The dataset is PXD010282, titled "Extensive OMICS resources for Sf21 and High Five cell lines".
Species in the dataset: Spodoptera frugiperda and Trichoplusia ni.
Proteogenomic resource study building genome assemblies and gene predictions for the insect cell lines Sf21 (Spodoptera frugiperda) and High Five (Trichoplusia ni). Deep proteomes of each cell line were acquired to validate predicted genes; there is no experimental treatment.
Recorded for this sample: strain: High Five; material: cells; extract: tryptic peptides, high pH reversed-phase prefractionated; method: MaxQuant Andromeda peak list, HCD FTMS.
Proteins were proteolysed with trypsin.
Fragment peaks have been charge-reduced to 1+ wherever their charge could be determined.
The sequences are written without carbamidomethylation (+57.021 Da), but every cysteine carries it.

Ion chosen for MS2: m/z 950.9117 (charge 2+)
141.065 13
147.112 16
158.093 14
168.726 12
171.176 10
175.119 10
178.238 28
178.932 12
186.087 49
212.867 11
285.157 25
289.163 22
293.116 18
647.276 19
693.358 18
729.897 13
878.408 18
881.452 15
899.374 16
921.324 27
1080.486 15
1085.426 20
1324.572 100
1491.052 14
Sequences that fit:
1) EYVNAPAAWHDAGDDNR - probable, 90%
Formula: C81H113N25O29
Theoretical neutral mass: 1899.8136 Da
Matched intensity: 53%
Bonds covered: 6 of 16
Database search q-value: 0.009
From protein: non-specific serine/threonine protein kinase (LOC113502828, A0A7E5WJP5)
Residues: 480-496
Protein's organism: Trichoplusia ni
Residues the ladder does not order: E1-Y2, V3-A5, P6-W9, H10-D11, A12-D15
Ions assigned:
1324.572: y12
186.087: int(NA)
285.157: int(VNA)
289.163: y2
647.276: y6
293.116: b2
899.374: y8
158.093: y1-NH3
175.119: y1